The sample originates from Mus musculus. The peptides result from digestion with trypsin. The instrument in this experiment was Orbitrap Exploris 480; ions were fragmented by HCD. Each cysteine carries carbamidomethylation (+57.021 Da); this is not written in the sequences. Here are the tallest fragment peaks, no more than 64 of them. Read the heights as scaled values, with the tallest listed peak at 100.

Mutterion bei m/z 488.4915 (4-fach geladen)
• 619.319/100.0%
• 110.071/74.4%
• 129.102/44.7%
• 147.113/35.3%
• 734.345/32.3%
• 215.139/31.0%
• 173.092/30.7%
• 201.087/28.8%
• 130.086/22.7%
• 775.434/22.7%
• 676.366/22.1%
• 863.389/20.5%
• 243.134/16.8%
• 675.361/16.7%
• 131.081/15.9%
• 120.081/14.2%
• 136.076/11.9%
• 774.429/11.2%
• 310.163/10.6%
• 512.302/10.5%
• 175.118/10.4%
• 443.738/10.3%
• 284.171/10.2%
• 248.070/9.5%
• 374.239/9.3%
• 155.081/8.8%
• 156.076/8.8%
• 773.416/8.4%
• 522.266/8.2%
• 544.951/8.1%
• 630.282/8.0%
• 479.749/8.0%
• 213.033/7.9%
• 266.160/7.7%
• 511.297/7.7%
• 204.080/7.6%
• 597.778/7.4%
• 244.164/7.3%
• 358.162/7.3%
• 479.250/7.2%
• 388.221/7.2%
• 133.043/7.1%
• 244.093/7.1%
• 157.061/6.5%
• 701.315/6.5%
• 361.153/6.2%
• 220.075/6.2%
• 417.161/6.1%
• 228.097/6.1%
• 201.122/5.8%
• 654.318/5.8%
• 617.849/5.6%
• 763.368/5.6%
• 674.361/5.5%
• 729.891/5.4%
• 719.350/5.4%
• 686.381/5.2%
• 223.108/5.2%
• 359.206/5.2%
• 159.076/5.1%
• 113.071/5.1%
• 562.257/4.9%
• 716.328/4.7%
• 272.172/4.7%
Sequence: SCASSSHENRPLDLLHK [0.99]
Modified residues: only the fixed ones | Chemical formula: C80H131N27O28S | Monoisotopic mass: 1949.9378 Da | Matched intensity: 28% | Bonds covered: 8 of 16 | Source protein: E3 ubiquitin-protein ligase HUWE1 (Huwe1, Q7TMY8) | Position in protein: 3258-3274 | Measured neutral mass: 1949.937 Da
Fragment ions: 110.071 = imm. H, 129.102 = y(1)-H2O, 130.086 = y(1)-NH3, 133.043 = imm. C(cam), 147.113 = y(1), 220.075 = a(2), 248.070 = b(2), 266.160 = y(2)-H2O, 284.171 = y(2), 544.951 = y(14)+++, 617.849 = y(10)++, 686.381 = y(11)++, 729.891 = y(12)++, 773.416 = y(13)++